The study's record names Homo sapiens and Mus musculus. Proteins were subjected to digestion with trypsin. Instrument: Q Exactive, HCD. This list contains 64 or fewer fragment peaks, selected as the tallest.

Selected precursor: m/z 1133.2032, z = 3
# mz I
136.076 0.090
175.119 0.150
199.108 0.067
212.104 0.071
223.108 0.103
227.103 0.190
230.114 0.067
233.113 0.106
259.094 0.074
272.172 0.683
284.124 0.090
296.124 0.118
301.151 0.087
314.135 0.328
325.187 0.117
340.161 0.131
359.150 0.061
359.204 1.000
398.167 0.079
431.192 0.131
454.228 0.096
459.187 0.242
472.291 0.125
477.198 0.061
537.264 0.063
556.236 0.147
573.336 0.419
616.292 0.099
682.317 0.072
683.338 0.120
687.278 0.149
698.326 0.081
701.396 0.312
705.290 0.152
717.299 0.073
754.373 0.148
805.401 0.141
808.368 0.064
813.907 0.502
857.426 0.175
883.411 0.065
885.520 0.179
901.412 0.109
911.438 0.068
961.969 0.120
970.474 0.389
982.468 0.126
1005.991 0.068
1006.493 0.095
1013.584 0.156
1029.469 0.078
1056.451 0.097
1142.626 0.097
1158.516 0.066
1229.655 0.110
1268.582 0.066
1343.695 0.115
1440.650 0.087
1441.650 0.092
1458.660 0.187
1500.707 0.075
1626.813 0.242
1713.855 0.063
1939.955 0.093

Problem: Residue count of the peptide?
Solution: A total of 31 residues.

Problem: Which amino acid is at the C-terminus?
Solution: Arginine (R).

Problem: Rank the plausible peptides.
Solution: EPSYPMPVQETQAPESPGENSEQALQTLSPR (99%)

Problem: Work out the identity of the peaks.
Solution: [(359.204, "y3"), (272.172, "y2"), (813.907, "y15 2+"), (573.336, "y5"), (970.474, "y18 2+"), (314.135, "b3"), (701.396, "y6"), (1626.813, "y15"), (459.187, "b4-H2O"), (227.103, "b2"), (1458.660, "b13"), (885.520, "y8"), (857.426, "y16 2+"), (1013.584, "y9"), (705.290, "b6"), (175.119, "y1"), (687.278, "b6-H2O"), (556.236, "b5-H2O"), (805.401, "y15-NH3 2+"), (472.291, "y4"), (961.969, "y18-NH3 2+"), (683.338, "internal-PVQETQ"), (296.124, "b3-H2O"), (325.187, "internal-PVQ"), (1343.695, "y12"), (1229.655, "y11"), (901.412, "b8"), (1142.626, "y10"), (454.228, "internal-PVQE"), (1006.493, "y19 2+ isotope"), (1939.955, "y18"), (1441.650, "b13-H2O isotope"), (136.076, "imm Y"), (284.124, "internal-PGE"), (301.151, "internal-TQA"), (1440.650, "b13-H2O"), (398.167, "internal-PGEN"), (1029.469, "b9"), (212.104, "internal-TQ-H2O"), (1005.991, "y19 2+"), (230.114, "internal-TQ"), (199.108, "a2"), (1158.516, "b10"), (883.411, "b8-H2O"), (1713.855, "y16"), (477.198, "b4")]

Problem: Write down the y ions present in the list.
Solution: y1, y2, y3, y4, y5, y6, y8, y9, y10, y11, y12, y15, y16, y18 and y19.

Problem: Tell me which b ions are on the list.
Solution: b2, b3, b4, b6, b8, b9, b10 and b13.